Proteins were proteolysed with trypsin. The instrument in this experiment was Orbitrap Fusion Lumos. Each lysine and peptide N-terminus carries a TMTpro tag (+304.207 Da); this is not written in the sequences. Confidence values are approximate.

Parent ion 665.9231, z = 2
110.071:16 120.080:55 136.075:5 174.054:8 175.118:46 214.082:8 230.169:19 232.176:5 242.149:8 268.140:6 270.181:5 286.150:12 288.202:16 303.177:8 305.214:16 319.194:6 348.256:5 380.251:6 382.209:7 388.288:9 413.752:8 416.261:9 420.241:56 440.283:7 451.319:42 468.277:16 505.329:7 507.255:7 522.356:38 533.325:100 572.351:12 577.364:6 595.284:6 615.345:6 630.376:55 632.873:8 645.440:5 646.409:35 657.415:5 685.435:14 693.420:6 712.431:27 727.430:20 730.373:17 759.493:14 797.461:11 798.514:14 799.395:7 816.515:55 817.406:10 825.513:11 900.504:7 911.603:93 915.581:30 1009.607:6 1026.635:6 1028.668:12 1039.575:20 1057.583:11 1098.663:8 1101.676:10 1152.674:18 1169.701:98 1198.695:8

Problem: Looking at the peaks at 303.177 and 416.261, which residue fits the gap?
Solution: Observed 113.084, residue mass 113.084, matched to leucine or isoleucine (L/I).

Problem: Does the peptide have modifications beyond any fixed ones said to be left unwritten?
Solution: No.

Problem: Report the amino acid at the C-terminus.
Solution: Arginine, written R.

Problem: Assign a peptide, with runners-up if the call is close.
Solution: DLILGVLQR (prob. 99%)

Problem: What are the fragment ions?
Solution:
- 175.118: y1
- 242.149: internal LQ
- 270.181: internal LGV
- 286.150: y2-NH3
- 303.177: y2
- 305.214: intact tag
- 416.261: y3
- 420.241: b1
- 505.329: a2
- 533.325: b2
- 572.351: y5
- 646.409: b3
- 657.415: parent-NH3^2
- 685.435: y6
- 759.493: b4
- 798.514: y7
- 816.515: b5
- 911.603: y8
- 915.581: b6
- 1028.668: b7